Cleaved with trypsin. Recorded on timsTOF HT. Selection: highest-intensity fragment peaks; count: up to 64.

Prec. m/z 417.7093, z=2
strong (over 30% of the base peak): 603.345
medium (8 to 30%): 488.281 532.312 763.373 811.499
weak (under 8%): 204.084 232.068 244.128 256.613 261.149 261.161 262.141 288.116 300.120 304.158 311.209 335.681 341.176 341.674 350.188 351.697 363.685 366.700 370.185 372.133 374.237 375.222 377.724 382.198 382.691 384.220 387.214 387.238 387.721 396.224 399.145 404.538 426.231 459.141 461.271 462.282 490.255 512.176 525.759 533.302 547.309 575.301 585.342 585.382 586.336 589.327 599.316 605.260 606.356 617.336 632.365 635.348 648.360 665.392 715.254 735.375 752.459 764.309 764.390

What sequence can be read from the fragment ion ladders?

The neutral mass calculated from the precursor m/z 417.7093 and charge 2+ is 833.404 Da.

y series read C-terminus first; origin at water plus a proton (19.018):
y(n) 261.161: +242.143 = a mass that would fit E + L/I, or K + N
y(n) 374.237: +113.076 = L/I
y(n) 461.271: +87.034 = S
y(n) 532.312: +71.041 = A
y(n) 603.345: +71.033 = A
y(n) 763.373: +160.028 = C(+57.02)
End of the y ladder to MH+: 71.04 = A

That gives AC(cam)AASL{242.143}; these steps do not settle the rest. Each L may be isoleucine.

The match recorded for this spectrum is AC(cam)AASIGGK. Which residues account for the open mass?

GGK accounts for the 242.143 gap (calc. 242.138).
Total: 833.407 Da calculated, 833.404 Da from the precursor.

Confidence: high
Ion assignments:
204.084 a2
244.128 y3-NH3
261.161 y3
374.237 y4
382.198 y8++
461.271 y5
532.312 y6
585.342 y7-H2O
603.345 y7
763.373 y8